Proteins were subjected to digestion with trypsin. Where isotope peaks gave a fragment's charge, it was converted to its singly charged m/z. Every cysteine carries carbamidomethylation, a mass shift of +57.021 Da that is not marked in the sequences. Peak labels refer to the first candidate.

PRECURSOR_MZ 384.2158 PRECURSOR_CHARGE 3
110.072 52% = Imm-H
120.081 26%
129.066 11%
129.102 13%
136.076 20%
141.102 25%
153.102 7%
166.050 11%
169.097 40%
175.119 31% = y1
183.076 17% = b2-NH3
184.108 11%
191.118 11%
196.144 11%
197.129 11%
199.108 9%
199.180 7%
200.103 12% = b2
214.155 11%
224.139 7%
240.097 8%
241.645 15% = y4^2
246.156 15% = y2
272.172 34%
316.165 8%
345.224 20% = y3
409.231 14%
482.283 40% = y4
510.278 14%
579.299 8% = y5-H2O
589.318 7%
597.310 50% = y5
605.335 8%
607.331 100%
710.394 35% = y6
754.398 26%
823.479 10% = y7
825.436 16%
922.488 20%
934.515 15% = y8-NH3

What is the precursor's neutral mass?
M = (m/z − 1.00728) × 3 = 1149.626 Da.

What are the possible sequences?
AQQLIDHVAR - secure

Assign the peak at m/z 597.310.
The signal at m/z 597.310 is annotated y5: the last 5 residues (DHVAR), charge 1+.

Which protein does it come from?
Ectonucleoside triphosphate diphosphohydrolase 5 isoform X1 (LOC118274613, A0A9R0DTJ0, Spodoptera frugiperda), residues 201 to 210; the same sequence is also encoded elsewhere (other genes: 2).

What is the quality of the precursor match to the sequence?
Calculated m/z 384.2158 implies an error of +0.1 ppm.

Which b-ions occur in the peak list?
b2.